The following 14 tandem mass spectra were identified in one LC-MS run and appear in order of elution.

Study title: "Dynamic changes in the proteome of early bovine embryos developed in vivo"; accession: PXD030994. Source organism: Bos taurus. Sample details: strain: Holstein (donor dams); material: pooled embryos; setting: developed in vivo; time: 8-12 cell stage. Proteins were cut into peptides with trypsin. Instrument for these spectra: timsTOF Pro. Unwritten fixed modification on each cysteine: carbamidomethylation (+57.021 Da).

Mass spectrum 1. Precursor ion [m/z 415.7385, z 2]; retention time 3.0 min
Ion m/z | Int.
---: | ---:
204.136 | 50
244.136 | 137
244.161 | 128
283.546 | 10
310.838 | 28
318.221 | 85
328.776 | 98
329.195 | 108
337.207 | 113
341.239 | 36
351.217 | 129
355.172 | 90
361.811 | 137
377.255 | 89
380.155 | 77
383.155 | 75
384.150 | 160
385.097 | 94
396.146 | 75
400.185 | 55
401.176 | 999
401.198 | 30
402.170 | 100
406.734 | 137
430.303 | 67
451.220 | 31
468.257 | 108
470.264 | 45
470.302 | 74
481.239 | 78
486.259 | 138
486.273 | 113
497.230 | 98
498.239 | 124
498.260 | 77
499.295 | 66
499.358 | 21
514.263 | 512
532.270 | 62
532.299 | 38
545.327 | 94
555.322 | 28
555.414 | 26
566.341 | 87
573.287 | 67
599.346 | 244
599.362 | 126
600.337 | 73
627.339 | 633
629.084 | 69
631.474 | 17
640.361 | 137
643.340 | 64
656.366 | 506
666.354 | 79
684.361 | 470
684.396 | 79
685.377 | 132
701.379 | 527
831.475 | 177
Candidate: ERDLLGK 0.99
PTMs: none; Theoretical neutral mass: 829.4658 Da; Precursor error: -4.0 ppm; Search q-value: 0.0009; Protein's organism: Bos taurus; Observed mass: 829.462 Da
Peak annotations: {"401.176": "b3", "627.339": "b5", "514.263": "b4", "656.366": "a6", "684.361": "b6", "599.346": "a5", "384.150": "b3-NH3", "406.734": "parent-H2O²⁺", "351.217": "y6²⁺", "497.230": "b4-NH3", "545.327": "y5", "684.396": "y6-NH3", "666.354": "b6-H2O", "430.303": "y4", "204.136": "y2"}

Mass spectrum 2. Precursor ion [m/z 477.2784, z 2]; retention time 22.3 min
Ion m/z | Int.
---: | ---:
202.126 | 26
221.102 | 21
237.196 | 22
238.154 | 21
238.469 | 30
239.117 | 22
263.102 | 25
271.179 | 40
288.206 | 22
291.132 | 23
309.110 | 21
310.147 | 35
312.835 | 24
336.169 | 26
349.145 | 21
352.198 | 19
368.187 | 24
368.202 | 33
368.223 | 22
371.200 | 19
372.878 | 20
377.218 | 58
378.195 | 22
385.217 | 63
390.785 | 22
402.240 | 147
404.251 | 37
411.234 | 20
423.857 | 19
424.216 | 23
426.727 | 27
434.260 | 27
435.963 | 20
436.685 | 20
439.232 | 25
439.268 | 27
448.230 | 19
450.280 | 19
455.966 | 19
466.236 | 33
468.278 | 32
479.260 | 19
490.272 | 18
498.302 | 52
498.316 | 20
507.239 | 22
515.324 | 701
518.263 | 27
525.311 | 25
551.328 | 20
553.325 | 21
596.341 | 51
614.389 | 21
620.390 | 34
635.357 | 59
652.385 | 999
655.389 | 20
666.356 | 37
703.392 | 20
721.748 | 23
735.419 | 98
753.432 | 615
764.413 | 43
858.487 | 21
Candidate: SLTHLNLR 0.99
PTMs: none; Theoretical neutral mass: 952.5454 Da; Precursor error: -3.3 ppm; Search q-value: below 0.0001; Protein's organism: Bos taurus; Observed mass: 952.542 Da
Peak annotations: {"652.385": "y5", "515.324": "y4", "753.432": "y6", "402.240": "y3", "735.419": "y6-H2O", "385.217": "y3-NH3", "635.357": "y5-NH3", "377.218": "y6²⁺", "498.302": "y4-NH3", "271.179": "y2-NH3", "666.356": "b6", "466.236": "internal-THLN", "468.278": "parent-H2O²⁺", "439.232": "b4", "368.223": "y6-H2O²⁺", "288.206": "y2", "411.234": "a4", "352.198": "internal-LTH"}

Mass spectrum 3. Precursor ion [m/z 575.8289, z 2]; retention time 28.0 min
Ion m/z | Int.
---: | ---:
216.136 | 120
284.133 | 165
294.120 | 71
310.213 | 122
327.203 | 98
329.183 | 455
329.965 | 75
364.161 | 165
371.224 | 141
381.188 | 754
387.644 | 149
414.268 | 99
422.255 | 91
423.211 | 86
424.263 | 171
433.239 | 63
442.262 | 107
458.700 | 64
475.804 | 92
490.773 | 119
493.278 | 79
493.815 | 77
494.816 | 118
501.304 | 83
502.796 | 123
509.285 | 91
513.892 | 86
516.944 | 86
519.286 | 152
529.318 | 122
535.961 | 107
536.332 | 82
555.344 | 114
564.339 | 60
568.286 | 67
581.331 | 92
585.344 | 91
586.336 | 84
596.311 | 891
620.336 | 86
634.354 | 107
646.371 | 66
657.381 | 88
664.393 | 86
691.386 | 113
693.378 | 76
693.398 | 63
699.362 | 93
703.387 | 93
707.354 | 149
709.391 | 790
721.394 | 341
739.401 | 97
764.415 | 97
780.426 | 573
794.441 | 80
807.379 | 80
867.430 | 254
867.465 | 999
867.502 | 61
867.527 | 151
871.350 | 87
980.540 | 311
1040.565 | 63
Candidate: LGISALSKPHQ 0.99
PTMs: none; Theoretical neutral mass: 1149.6506 Da; Precursor error: -6.4 ppm; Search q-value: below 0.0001; Protein's organism: Bos taurus; Observed mass: 1149.643 Da
Peak annotations: {"867.465": "y8", "596.311": "y5", "709.391": "y6", "381.188": "y3", "780.426": "y7", "980.540": "y9", "284.133": "y2", "364.161": "y3-NH3", "519.286": "y10²⁺", "867.527": "b9", "371.224": "b4", "502.796": "b10²⁺", "490.773": "y9²⁺", "555.344": "b6", "691.386": "y6-H2O", "442.262": "b5", "414.268": "a5", "509.285": "y4"}

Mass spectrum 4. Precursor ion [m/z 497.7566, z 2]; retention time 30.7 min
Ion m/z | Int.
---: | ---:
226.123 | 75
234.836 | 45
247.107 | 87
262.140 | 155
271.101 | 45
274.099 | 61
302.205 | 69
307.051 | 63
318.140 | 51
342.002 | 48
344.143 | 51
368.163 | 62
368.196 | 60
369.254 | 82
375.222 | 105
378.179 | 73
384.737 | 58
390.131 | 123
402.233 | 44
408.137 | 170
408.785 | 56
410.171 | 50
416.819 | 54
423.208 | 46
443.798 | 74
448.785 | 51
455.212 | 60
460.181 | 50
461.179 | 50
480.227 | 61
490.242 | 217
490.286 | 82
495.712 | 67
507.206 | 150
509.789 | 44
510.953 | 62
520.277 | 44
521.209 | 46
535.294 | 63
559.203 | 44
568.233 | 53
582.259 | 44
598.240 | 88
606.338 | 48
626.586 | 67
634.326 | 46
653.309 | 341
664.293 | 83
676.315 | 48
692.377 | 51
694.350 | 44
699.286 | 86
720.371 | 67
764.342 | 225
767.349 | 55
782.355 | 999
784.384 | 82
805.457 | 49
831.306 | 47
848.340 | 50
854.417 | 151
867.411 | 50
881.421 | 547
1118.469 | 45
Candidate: LVEYDIDK 0.99
PTMs: none; Theoretical neutral mass: 993.5019 Da; Precursor error: -3.2 ppm; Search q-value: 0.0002; Protein's organism: Bos taurus; Observed mass: 993.499 Da
Peak annotations: {"782.355": "y6", "881.421": "y7", "653.309": "y5", "764.342": "y6-H2O", "490.242": "y4", "408.137": "internal-EYD", "262.140": "y2", "507.206": "internal-VEYD", "375.222": "y3", "344.143": "internal-DID"}

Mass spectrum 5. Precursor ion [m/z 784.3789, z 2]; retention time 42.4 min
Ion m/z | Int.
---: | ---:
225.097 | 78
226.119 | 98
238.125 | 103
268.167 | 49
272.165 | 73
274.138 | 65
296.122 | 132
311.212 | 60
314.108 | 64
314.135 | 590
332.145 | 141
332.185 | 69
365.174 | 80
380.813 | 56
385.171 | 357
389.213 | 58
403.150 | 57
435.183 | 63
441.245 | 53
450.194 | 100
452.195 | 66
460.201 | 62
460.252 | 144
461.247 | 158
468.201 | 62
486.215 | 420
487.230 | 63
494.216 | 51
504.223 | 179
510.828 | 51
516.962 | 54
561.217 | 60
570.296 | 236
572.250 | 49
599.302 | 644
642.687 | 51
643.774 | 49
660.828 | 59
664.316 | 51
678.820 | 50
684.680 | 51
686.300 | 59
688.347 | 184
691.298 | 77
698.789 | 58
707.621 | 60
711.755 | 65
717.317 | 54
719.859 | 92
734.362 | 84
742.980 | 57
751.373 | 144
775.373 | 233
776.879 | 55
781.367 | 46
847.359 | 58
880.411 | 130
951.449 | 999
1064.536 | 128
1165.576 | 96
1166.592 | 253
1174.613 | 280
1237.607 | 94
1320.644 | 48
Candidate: (ac)-STTATIAEYQAQNK 0.99
PTMs: acetylation on the N-terminus; Theoretical neutral mass: 1566.7526 Da; Precursor error: -5.9 ppm; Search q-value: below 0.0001; Protein's organism: Bos taurus; Observed mass: 1566.743 Da
Peak annotations: {"951.449": "y8", "599.302": "b6-H2O", "314.135": "b3-H2O", "486.215": "b5-H2O", "385.171": "b4-H2O", "775.373": "parent-H2O²⁺", "688.347": "b7", "504.223": "b5", "751.373": "y6", "460.252": "y4", "332.145": "b3", "880.411": "y7", "1064.536": "y9", "1165.576": "y10", "719.859": "y13²⁺", "274.138": "internal-TTA", "660.828": "y12-NH3²⁺", "389.213": "y3", "1320.644": "y12-NH3"}

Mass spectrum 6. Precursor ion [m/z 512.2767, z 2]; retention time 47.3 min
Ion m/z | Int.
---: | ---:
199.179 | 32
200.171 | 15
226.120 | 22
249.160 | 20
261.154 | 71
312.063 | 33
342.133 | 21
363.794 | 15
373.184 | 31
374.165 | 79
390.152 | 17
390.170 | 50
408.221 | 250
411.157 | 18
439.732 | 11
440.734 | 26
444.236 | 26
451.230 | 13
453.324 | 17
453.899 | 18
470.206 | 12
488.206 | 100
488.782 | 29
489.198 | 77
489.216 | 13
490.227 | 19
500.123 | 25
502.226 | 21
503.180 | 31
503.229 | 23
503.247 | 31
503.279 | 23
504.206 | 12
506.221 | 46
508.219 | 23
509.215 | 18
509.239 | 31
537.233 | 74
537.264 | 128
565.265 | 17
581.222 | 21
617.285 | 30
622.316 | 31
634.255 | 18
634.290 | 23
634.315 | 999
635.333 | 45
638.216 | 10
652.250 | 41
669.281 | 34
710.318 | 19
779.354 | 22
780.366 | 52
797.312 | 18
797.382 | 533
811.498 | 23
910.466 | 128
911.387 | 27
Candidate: ILYPEFNK 0.99
PTMs: none; Theoretical neutral mass: 1022.5437 Da; Precursor error: -4.7 ppm; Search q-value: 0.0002; Observed mass: 1022.539 Da
Peak annotations: {"634.315": "y5", "797.382": "y6", "408.221": "y3", "537.264": "y4", "910.466": "y7", "537.233": "internal-YPEF", "261.154": "y2", "199.179": "a2", "503.247": "internal-LYPE", "617.285": "y5-NH3", "503.279": "parent-H2O²⁺"}

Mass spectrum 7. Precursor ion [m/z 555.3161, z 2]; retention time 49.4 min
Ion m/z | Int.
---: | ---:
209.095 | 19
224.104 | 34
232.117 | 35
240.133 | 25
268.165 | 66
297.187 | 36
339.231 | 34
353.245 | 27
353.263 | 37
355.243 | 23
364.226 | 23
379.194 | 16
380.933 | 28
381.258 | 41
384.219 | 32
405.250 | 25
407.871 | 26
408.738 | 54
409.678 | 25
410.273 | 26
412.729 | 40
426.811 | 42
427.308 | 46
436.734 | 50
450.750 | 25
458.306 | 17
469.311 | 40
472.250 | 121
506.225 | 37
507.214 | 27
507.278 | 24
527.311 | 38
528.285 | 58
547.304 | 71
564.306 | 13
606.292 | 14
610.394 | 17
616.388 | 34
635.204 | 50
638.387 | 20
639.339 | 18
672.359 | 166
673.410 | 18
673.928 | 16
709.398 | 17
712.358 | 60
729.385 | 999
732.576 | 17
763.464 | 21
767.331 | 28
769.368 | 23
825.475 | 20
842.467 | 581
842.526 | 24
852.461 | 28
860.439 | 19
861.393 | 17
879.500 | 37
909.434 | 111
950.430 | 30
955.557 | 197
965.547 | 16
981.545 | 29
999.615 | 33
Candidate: GPLIGSLPEAR 0.99
PTMs: none; Theoretical neutral mass: 1108.6241 Da; Precursor error: -5.8 ppm; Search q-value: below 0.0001; Protein's organism: Bos taurus; Observed mass: 1108.618 Da
Peak annotations: {"729.385": "y7", "842.467": "y8", "955.557": "y9", "672.359": "y6", "472.250": "y4", "268.165": "b3", "712.358": "y7-NH3", "412.729": "y8-H2O²⁺", "638.387": "b7", "610.394": "a7"}

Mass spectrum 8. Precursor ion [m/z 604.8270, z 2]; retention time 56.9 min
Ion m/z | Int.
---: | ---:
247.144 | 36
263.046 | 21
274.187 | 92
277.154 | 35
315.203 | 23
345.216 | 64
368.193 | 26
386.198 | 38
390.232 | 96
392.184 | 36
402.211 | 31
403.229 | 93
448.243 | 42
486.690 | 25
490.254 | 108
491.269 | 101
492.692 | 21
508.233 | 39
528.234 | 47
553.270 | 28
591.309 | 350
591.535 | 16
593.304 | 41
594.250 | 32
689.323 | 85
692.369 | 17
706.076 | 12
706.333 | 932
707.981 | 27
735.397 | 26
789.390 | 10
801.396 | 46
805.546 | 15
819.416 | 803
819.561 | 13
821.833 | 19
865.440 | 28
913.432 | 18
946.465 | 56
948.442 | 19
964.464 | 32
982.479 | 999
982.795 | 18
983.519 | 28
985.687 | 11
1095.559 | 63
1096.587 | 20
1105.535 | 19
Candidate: LLYLDTSEVR 0.99
PTMs: none; Theoretical neutral mass: 1207.6449 Da; Precursor error: -4.5 ppm; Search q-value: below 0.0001; Protein's organism: Bos taurus; Observed mass: 1207.639 Da
Peak annotations: {"982.479": "y8", "706.333": "y6", "819.416": "y7", "591.309": "y5", "490.254": "y4", "390.232": "b3", "403.229": "y3", "274.187": "y2", "1095.559": "y9", "801.396": "y7-H2O", "386.198": "y3-NH3", "277.154": "internal-LY", "964.464": "y8-H2O"}

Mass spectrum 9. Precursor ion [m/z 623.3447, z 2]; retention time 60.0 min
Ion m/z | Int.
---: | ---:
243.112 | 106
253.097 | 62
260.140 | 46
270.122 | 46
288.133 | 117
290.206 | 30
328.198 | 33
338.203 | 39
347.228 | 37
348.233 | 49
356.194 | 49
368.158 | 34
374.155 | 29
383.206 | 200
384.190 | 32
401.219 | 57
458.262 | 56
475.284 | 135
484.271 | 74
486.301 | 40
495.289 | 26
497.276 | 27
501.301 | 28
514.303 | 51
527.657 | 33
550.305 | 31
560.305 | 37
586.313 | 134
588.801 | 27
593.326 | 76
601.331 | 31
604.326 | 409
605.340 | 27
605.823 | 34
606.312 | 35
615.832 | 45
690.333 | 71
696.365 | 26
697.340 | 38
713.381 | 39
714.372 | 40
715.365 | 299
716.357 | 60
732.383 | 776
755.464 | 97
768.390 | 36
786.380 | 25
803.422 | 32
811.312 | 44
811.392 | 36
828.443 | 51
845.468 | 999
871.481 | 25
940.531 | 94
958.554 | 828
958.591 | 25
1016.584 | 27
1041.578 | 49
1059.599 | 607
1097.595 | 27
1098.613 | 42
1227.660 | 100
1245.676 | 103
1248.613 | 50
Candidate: WTLLQERATK 0.98
PTMs: none; Theoretical neutral mass: 1244.6877 Da; Precursor error: -10.3 ppm; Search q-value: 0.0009; Protein's organism: Bos taurus; Observed mass: 1244.675 Da
Peak annotations: {"845.468": "y7", "958.554": "y8", "1059.599": "y9", "715.365": "y6-NH3", "383.206": "b3-H2O", "288.133": "b2", "401.219": "b3", "514.303": "b4", "828.443": "y7-NH3", "260.140": "a2", "270.122": "b2-H2O", "550.305": "b9²⁺"}

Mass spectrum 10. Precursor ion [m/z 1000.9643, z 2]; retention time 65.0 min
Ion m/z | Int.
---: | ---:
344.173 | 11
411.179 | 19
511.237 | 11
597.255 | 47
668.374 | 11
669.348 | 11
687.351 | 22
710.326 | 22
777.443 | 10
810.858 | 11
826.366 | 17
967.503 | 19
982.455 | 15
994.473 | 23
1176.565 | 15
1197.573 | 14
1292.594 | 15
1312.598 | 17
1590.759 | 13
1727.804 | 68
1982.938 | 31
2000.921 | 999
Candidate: SWHWLDGEDTAVQETVK 0.90
PTMs: none; Theoretical neutral mass: 1999.9276 Da; Precursor error: -6.8 ppm; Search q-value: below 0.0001; Protein's organism: Bos taurus; Observed mass: 1999.914 Da
Peak annotations: {"2000.921": "parent", "1727.804": "y15", "597.255": "b4", "411.179": "b3", "1176.565": "y11", "1590.759": "y14"}

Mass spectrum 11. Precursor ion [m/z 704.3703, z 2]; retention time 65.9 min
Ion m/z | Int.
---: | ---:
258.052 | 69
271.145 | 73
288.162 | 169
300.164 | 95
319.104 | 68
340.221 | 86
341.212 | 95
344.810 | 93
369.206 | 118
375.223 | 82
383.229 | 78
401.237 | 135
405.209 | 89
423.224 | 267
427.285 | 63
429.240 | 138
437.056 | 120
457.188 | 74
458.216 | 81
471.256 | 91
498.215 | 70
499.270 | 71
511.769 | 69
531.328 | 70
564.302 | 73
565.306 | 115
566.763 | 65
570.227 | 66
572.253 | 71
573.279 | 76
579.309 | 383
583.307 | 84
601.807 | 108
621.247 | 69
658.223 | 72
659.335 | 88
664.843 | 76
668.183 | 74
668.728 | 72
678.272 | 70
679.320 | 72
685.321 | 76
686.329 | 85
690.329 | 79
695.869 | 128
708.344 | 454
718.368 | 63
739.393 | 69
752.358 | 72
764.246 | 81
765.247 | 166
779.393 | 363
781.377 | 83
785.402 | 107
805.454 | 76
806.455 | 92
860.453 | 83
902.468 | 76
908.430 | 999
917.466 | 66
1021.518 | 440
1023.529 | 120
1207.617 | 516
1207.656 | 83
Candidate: TVSVLEAEGVFEK 0.99
PTMs: none; Theoretical neutral mass: 1406.7293 Da; Precursor error: -2.3 ppm; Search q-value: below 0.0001; Protein's organism: Bos taurus; Observed mass: 1406.726 Da
Peak annotations: {"908.430": "y8", "1207.617": "y11", "708.344": "y6", "1021.518": "y9", "579.309": "y5", "779.393": "y7", "423.224": "y3", "695.869": "parent-NH3²⁺", "369.206": "b4-H2O", "405.209": "y3-H2O"}

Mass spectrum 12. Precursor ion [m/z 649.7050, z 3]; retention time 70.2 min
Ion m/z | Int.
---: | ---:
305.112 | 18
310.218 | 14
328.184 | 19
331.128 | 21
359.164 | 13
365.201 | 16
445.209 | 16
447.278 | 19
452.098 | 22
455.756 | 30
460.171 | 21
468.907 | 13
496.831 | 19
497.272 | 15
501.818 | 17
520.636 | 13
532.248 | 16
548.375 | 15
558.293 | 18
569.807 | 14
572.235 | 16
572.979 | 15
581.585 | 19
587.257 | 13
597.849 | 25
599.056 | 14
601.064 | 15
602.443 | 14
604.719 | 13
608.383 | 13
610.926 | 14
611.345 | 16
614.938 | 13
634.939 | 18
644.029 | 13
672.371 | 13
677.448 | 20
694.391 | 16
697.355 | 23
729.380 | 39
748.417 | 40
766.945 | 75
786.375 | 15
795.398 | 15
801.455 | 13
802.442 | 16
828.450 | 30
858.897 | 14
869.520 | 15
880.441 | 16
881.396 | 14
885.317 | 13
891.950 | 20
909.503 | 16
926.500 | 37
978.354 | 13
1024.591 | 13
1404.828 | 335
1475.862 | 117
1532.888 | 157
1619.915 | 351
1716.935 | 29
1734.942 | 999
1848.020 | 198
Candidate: VLDSGAPIRIPVGPETLGR 0.99
PTMs: none; Theoretical neutral mass: 1946.0949 Da; Precursor error: -0.9 ppm; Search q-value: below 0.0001; Protein's organism: Bos taurus; Observed mass: 1946.093 Da
Peak annotations: {"1734.942": "y17", "1619.915": "y16", "1404.828": "y13", "1848.020": "y18", "1532.888": "y15", "1475.862": "y14", "766.945": "y15²⁺", "729.380": "y7", "828.450": "y8", "1716.935": "y17-H2O", "597.849": "y11²⁺", "328.184": "b3", "558.293": "y5-NH3", "909.503": "b9", "365.201": "y7²⁺", "644.029": "parent-NH3³⁺", "672.371": "y6", "801.455": "y16-H2O²⁺"}

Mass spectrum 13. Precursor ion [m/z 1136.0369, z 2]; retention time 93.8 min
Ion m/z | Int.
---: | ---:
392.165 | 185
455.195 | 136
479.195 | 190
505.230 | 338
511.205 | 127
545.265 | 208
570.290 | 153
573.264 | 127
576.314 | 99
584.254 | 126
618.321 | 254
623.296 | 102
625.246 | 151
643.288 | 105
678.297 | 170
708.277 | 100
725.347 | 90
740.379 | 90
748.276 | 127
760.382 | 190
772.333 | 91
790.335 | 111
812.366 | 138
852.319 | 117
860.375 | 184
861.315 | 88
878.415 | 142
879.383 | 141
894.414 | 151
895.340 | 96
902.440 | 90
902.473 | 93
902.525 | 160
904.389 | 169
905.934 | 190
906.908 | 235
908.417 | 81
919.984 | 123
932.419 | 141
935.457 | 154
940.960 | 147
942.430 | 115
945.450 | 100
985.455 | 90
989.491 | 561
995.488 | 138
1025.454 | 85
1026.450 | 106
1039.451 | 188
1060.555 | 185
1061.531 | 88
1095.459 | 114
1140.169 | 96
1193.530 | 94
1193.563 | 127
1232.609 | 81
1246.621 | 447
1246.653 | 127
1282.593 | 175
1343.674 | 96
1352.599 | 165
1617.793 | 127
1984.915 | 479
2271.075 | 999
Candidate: NFESLSEAFSVASAAAALSENR 0.90
PTMs: none; Theoretical neutral mass: 2270.0815 Da; Precursor error: -9.8 ppm; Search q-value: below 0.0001; Protein's organism: Bos taurus; Observed mass: 2270.059 Da
Peak annotations: {"2271.075": "parent", "989.491": "y10", "505.230": "y4", "618.321": "y5", "760.382": "y7", "1060.555": "y11", "860.375": "b8-H2O", "1282.593": "b12", "678.297": "b6", "1352.599": "b13-NH3", "940.960": "y19²⁺", "573.264": "b5-H2O", "1193.563": "b11-H2O", "1246.653": "y13", "1095.459": "b10-NH3", "790.335": "b7-NH3", "1026.450": "b9 M+1", "902.473": "y9", "1025.454": "b9"}

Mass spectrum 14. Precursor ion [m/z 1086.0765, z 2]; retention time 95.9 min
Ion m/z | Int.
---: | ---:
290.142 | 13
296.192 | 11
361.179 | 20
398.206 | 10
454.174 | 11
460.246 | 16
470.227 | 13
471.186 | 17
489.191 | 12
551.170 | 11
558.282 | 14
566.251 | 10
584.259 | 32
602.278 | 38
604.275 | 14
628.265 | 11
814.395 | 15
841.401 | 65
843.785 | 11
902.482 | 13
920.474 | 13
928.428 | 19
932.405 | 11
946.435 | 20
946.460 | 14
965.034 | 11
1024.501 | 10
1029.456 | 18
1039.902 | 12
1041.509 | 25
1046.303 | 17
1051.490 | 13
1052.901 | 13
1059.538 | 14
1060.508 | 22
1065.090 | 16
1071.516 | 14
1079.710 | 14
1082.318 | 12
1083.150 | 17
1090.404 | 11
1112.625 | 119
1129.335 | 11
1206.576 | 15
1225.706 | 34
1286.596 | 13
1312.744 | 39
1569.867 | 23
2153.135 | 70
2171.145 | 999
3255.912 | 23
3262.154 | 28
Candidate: GEGSGTLGSLSLPLSELLVADR 0.90
PTMs: none; Theoretical neutral mass: 2170.1481 Da; Precursor error: -4.5 ppm; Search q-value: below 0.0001; Protein's organism: Bos taurus; Observed mass: 2170.138 Da
Peak annotations: {"2171.145": "parent", "1112.625": "y10", "841.401": "b10-H2O", "1312.744": "y12", "602.278": "b7", "1225.706": "y11", "584.259": "b7-H2O", "1041.509": "b12-H2O", "1569.867": "y15", "361.179": "y3", "928.428": "b11-H2O", "471.186": "b6-H2O", "460.246": "y4", "1059.538": "b12", "946.460": "b11", "902.482": "y8", "290.142": "y2", "489.191": "b6"}